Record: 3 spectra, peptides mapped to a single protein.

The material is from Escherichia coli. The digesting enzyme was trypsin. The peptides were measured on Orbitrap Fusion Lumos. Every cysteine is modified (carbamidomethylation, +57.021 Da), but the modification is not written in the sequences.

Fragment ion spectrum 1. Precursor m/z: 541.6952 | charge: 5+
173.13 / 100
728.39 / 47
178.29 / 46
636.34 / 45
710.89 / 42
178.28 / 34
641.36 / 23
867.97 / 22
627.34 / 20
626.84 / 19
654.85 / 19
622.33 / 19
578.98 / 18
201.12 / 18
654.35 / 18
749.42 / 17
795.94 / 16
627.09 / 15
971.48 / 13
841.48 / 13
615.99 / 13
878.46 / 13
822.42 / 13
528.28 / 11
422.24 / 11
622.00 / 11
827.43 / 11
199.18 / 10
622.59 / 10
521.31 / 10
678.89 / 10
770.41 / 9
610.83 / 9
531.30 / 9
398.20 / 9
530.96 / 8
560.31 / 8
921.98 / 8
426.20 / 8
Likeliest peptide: SLLREEIEGSGILSKDDIIDVM[+15.9949]KK, probability 0.99
Annotation:
173.13: a2
728.39: b6
636.34: y5
710.89: y12 2+
867.97: y16 2+
654.85: y11 2+ iso1
622.33: y17 3+ iso1
578.98: y16 3+
201.12: b2
654.35: y11 2+
749.42: y6
795.94: y14 2+
841.48: b7
528.28: internal LREE
422.24: y3
622.00: y17 3+
521.31: y4
678.89: y12-CH4SO 2+
610.83: y10 2+
531.30: y14 3+ iso1
530.96: y14 3+
921.98: b17 2+

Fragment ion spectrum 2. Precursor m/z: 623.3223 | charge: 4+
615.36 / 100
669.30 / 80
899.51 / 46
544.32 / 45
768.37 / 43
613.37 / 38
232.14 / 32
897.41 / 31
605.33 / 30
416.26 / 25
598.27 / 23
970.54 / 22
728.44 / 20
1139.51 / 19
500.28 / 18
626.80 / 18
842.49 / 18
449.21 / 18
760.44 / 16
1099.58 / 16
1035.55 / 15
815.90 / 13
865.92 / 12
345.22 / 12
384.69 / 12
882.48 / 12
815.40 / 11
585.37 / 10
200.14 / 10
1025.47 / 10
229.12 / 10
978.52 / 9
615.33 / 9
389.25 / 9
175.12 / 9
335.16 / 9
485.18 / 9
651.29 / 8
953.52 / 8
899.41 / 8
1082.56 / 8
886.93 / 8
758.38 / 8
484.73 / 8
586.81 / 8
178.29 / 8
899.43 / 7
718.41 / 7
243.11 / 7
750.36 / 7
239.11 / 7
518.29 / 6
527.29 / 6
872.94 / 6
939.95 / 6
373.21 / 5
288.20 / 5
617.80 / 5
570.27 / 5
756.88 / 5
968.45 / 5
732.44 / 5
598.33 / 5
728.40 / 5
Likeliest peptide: RIETLFTNDLDHGPYISETLR, probability 0.99
Annotation:
613.37: b5
605.33: y5
500.28: b4
760.44: b6
1035.55: y9
815.90: y14 2+ iso1
865.92: y15 2+
815.40: y14 2+
585.37: a5
978.52: y8
389.25: y3
175.12: y1
886.93: b15 2+
758.38: y13 2+
586.81: y10 2+
718.41: y6
518.29: y4
288.20: y2
756.88: b13 2+
732.44: a6

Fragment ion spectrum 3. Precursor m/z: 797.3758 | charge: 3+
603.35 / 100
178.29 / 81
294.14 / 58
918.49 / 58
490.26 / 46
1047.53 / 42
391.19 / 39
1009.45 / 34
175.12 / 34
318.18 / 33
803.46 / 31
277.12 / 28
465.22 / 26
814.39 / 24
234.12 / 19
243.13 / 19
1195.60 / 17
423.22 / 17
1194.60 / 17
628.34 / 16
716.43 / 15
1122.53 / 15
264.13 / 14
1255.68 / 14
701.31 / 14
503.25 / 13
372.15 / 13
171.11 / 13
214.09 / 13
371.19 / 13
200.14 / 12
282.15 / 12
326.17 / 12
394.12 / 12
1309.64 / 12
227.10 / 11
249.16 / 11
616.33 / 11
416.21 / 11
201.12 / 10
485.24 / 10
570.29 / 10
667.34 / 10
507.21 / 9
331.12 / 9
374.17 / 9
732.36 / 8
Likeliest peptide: VAFM[+15.9949]PWNGYNFEDSILVSER, probability 0.99
Annotation:
603.35: y5
918.49: y8
490.26: y4
1047.53: y9
391.19: y3
175.12: y1
318.18: b3
803.46: y7
277.12: internal FE
465.22: b4
1195.60: y10 iso1
1194.60: y10
716.43: y6
171.11: b2
201.12: internal SI
374.17: y3-NH3

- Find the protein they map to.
  DNA-directed RNA polymerase subunit beta (rpoB, P0A8V4).

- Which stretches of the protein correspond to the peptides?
  RIETLFTNDLDHGPYISETLR (332-352), SLLREEIEGSGILSKDDIIDVMKK (408-431), VAFMPWNGYNFEDSILVSER (802-821).

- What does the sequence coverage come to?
  The sequence coverage is 65 of 1342 residues, equal to 5%.